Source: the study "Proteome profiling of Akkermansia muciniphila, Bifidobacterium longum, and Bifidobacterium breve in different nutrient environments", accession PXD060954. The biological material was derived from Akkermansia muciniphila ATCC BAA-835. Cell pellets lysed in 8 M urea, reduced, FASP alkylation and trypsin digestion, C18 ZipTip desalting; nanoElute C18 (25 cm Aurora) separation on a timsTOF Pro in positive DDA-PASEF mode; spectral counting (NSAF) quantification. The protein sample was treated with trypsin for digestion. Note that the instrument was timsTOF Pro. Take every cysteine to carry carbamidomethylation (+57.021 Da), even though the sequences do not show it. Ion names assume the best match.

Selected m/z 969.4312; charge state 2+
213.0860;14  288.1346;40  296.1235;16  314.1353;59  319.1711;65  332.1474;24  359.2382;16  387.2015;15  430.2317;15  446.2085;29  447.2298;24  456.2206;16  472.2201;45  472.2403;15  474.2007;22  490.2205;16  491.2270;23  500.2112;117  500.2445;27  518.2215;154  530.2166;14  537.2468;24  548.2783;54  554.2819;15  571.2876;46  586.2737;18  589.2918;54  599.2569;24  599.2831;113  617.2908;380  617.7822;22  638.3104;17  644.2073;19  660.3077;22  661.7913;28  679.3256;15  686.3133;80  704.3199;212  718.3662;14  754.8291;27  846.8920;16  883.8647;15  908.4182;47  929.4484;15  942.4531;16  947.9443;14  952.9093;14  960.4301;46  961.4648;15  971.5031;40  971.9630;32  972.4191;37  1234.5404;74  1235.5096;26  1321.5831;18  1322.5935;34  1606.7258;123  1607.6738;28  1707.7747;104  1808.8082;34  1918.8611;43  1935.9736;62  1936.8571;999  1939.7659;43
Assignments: 319.1711 = y3 | 447.2298 = y4 | 548.2783 = y5 | 908.4182 = y8 | 1234.5404 = y11 | 617.7822 = y11²⁺ | 1321.5831 = y12 | 1606.7258 = y14 | 1707.7747 = y15 | 1808.8082 = y16 | 332.1474 = b3 | 518.2215 = b4 | 617.2908 = b5 | 704.3199 = b6 | 446.2085 = y8-NH3²⁺ | 213.0860 = b2-H2O | 314.1353 = b3-H2O | 500.2112 = b4-H2O | 599.2831 = b5-H2O | 686.3133 = b6-H2O | 589.2918 = a5 | 960.4301 = precursor-H2O²⁺ | 288.1346 = TW internal | 387.2015 = TWV internal
Peptide call: ETTWVSPNDSCLTQGSR (99%)
Theoretical neutral mass: 1936.8585 Da; Share of listed intensity explained: 49%; Bond coverage: 10 of 16; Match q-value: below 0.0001; From protein: PDZ domain-containing protein (Amuc_2107, B2UPN8); Position in protein: 1252-1268; Taxon: Akkermansia muciniphila; Measured neutral mass: 1936.848 Da; Order not shown by the fragments: P7-D9, S10-L12, G15-R17